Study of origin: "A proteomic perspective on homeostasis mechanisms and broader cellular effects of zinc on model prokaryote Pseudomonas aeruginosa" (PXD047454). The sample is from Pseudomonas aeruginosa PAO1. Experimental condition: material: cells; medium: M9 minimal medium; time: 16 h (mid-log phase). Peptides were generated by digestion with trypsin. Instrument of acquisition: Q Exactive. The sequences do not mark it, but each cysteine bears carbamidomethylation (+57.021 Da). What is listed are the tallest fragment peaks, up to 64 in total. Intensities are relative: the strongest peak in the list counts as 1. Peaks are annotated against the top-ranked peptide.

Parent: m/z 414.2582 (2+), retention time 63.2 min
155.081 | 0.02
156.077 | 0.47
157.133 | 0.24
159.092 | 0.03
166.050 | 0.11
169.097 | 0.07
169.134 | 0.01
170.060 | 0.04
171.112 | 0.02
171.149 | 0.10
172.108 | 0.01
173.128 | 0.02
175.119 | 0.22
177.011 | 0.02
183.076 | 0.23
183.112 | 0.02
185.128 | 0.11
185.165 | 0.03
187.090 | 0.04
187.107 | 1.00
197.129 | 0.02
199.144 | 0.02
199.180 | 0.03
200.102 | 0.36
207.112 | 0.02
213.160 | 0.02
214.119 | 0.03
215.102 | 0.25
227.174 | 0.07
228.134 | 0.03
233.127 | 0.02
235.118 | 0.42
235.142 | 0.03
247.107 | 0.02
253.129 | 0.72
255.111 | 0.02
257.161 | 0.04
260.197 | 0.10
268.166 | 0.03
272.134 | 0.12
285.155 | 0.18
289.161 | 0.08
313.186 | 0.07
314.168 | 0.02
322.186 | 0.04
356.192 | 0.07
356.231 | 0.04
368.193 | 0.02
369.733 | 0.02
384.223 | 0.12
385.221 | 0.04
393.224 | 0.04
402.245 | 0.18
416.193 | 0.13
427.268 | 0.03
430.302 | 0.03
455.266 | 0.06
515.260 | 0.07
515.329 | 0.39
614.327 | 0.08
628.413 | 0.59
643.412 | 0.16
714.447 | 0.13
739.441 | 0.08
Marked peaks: y1+ +R (175.12), y2+ +N (289.16), y3+ +I (402.25), y4+ +L (515.33), y5+ +L (628.41), b2+ +AQ (200.10), b3+ +L (313.19), y2-NH3+ (272.13), y3-NH3+ (385.22), y6-NH3+ (739.44), b2-NH3+ (183.08), a2+ (172.11)
Peptide call: AQLLINR
Posterior probability: 0.98
Modified residues: none
Molecular formula: C36H66N12O10
Monoisotopic mass: 826.5025 Da
Error: -0.8 ppm
Source protein: HemY N-terminal domain-containing protein (PA5257, Q9HTT8)
Protein positions: 161-167
Species: Pseudomonas aeruginosa
Neutral mass: 826.502 Da